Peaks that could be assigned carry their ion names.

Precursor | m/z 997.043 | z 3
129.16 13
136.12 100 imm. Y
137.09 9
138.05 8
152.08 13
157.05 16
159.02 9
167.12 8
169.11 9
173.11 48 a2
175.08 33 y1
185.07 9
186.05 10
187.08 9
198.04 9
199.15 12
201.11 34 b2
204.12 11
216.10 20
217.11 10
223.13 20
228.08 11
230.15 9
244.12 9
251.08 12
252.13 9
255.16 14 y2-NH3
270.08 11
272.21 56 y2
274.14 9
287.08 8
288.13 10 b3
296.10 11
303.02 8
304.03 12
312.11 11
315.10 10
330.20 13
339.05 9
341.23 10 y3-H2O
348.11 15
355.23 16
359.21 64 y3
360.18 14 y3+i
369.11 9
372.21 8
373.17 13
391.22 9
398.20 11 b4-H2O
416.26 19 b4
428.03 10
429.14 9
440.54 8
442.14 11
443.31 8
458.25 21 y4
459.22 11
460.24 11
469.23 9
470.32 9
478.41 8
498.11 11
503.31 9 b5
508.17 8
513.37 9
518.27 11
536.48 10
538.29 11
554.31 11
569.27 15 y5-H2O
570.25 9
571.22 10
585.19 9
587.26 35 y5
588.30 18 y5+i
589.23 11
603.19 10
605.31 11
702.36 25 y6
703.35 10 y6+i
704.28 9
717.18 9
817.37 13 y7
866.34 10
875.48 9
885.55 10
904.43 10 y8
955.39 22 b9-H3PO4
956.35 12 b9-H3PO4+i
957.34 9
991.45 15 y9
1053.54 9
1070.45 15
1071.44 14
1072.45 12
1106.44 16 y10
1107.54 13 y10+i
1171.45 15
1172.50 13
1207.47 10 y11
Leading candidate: SISQSS[Phospho]TDS[Phospho]YSSAASYTDSSDDEVSPR [10%]; SISQSS[Phospho]TDSYS[Phospho]SAASYTDSSDDEVSPR [10%]; SISQSS[Phospho]TDSYSSAAS[Phospho]YTDSSDDEVSPR [5%]; SISQSST[Phospho]DS[Phospho]YSSAASYTDSSDDEVSPR [5%]; anything else [70%]
Too few site-determining ions to place the modification firmly.
Observed mass: 2988.107 Da

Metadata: The origin of the sample is Mus musculus. Measurements were performed with Orbitrap Fusion Lumos as the instrument. Fragment tolerance: 0.5 m/z.